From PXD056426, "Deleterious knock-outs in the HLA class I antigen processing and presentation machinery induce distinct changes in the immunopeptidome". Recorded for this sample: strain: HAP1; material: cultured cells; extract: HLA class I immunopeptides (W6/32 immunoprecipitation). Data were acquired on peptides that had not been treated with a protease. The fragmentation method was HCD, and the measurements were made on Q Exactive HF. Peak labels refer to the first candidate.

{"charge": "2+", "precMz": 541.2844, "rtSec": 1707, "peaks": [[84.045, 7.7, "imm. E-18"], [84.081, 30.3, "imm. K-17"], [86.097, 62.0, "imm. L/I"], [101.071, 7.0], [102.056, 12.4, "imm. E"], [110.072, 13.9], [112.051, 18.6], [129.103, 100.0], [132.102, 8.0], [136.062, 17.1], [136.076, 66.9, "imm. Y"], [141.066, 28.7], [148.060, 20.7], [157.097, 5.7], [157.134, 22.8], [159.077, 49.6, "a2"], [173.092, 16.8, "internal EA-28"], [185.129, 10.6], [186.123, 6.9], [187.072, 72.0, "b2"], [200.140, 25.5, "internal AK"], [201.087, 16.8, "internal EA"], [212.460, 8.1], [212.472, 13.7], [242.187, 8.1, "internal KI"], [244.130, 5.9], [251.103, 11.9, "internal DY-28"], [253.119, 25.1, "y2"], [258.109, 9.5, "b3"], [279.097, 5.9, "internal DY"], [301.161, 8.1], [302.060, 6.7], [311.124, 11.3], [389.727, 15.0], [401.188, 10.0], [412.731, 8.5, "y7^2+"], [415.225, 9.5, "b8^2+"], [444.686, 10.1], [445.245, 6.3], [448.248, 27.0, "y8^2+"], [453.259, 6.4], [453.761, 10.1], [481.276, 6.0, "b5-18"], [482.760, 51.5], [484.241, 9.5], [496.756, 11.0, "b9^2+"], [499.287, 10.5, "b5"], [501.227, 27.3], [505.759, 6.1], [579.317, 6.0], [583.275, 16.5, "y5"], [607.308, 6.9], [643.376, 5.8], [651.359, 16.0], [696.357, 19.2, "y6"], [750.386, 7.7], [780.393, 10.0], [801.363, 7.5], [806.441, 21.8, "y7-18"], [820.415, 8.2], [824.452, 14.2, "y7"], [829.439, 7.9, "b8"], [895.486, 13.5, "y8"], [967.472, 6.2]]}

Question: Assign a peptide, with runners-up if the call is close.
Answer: GEAKIKSDYA
Probability: 90%

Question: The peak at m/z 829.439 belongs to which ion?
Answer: The peak at m/z 829.439 comes from b8, that is, the first 8 residues (GEAKIKSD), charge 1+.

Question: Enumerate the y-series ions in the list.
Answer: y2, y5, y6, y7 and y8.

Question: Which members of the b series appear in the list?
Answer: b2, b3, b5, b8 and b9.

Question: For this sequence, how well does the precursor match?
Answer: By calculation the m/z is 541.2798, which means an error of +8.4 ppm.